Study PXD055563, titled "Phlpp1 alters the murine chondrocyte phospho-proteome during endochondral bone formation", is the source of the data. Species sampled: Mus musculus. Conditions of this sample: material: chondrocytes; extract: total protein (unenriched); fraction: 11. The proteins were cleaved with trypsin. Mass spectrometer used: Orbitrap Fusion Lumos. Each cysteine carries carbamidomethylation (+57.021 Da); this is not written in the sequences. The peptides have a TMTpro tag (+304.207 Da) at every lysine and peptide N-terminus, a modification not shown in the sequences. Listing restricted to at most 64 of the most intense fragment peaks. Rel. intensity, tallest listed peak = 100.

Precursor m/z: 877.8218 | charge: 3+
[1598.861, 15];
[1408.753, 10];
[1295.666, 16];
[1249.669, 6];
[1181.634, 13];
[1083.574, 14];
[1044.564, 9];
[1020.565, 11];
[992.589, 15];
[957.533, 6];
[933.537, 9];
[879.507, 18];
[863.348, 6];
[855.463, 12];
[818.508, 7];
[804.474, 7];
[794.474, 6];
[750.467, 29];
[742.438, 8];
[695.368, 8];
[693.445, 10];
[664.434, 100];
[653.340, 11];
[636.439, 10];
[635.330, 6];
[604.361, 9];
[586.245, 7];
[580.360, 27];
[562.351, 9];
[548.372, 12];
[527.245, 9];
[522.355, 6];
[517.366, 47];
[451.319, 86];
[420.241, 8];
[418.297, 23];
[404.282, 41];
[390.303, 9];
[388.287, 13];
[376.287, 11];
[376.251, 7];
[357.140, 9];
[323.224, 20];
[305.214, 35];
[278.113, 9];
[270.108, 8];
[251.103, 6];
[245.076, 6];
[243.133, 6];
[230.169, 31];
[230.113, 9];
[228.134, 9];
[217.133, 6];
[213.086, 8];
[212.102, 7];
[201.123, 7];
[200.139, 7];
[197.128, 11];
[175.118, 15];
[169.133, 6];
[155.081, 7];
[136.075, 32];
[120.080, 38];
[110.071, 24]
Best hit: VLFPGN[Deamidated]STQYNILEGLEK
How sure: confident, 99%
Mods: deamidation on N6
Chemical formula: C108[13C]14H193N23[15N]4O36
Theoretical neutral mass: 2630.4453 Da
Explained intensity: 62%
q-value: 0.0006
Observed mass: 2630.444 Da
Order taken from the database: P4-G5, T8-Q9, Y10-I12
Peaks accounted for:
| m/z | ion |
|---|---|
| 451.319 | y1 |
| 580.360 | y2 |
| 693.445 | y3 |
| 750.467 | y4 |
| 879.507 | y5 |
| 992.589 | y6 |
| 404.282 | b1 |
| 517.366 | b2 |
| 664.434 | b3 |
| 818.508 | b5 |
| 933.537 | b6 |
| 1020.565 | b7 |
| 1249.669 | b9 |
| 562.351 | y2-H2O |
| 376.287 | a1 |
| 636.439 | a3 |
| 155.081 | internal PG |
| 200.139 | internal NI-CO |
| 212.102 | internal TQ-H2O |
| 228.134 | internal NI |
| 230.113 | internal TQ |
| 243.133 | internal LE |
| 270.108 | internal PGN[Deamidated] |
| 278.113 | internal YN |
| 357.140 | internal PGN[Deamidated]S |
| 586.245 | internal PGN[Deamidated]STQ |
| 120.080 | immonium F |
| 136.075 | immonium Y |
| 305.214 | tag ion |